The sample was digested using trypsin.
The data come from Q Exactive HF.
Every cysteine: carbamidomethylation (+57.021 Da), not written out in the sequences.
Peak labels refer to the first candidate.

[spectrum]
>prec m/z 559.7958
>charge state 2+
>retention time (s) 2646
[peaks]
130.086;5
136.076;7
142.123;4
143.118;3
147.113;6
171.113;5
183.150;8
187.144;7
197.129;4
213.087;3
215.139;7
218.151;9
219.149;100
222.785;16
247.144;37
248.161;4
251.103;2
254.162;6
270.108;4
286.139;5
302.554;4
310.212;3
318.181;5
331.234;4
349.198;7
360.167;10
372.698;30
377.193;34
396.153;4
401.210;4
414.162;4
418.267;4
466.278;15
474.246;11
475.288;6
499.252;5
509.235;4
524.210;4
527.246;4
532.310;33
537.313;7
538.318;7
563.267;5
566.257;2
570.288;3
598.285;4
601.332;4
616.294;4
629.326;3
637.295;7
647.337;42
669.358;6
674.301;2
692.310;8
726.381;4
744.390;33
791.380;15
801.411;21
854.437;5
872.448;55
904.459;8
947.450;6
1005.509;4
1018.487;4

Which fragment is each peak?
130.09 y1-NH3
143.12 int VA-CO
147.11 y1
171.11 int VA
213.09 int PD
218.15 y2
219.15 a2
247.14 b2
270.11 int GPD
318.18 b3
331.23 y3
372.70 y8++
401.21 y9++
414.16 int PDGGS
418.27 y4
475.29 y5
527.25 int PDGGSI
532.31 y6
629.33 y7-H2O
647.34 y7
726.38 y8-H2O
744.39 y8
801.41 y9
854.44 y10-H2O
872.45 y10

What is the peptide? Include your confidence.
FVAGPDGGSIAK
Confidence: almost certain

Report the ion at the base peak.
m/z 219.149, ion a2, the first 2 residues (FV), charge 1+, minus CO.

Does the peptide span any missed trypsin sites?
Zero missed sites.